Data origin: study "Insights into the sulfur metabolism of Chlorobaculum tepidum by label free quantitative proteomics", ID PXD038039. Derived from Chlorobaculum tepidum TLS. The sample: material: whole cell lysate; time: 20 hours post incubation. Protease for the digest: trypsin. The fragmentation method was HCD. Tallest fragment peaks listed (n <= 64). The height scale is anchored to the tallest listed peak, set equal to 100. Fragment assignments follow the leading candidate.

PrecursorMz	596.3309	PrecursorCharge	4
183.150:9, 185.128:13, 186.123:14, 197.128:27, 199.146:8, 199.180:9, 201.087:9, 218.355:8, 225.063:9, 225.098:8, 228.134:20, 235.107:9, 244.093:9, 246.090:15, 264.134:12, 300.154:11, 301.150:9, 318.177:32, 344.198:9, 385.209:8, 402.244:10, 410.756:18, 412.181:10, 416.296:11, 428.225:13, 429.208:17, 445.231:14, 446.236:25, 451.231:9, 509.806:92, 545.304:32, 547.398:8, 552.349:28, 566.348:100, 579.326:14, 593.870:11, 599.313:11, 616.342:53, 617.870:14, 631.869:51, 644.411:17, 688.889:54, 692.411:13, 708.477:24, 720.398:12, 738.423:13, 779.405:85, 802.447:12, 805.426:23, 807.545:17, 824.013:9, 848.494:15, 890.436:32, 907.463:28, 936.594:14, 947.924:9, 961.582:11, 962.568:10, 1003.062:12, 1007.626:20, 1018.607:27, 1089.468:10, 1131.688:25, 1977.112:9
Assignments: 318.177 -> y3, 446.236 -> y4, 545.304 -> y5, 616.342 -> y6, 779.405 -> y7, 907.463 -> y8, 579.326 -> b5, 692.411 -> b6, 848.494 -> b8, 961.582 -> b9, 1018.607 -> b10, 509.806 -> b10²⁺, 1131.688 -> b11, 566.348 -> b11²⁺, 631.869 -> b12²⁺, 688.889 -> b13²⁺, 738.423 -> b14²⁺, 802.447 -> b15²⁺, 186.123 -> y2-H2O, 301.150 -> y3-NH3, 428.225 -> y4-H2O, 429.208 -> y4-NH3, 599.313 -> y6-NH3, 890.436 -> y8-NH3, 185.128 -> int. LA, 201.087 -> int. AE, 228.134 -> int. VQ, 235.107 -> int. YA, 246.090 -> int. MN, 451.231 -> int. LAEH
Proposed peptide: KLAEHIGVIGLMNVQYAVQNGK 0.99
Elemental formula: C106H176N30O30S; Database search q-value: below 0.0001; Species: Chlorobaculum tepidum; Order not fixed by the main ion series: K1-H5, G7-V8, N20-K22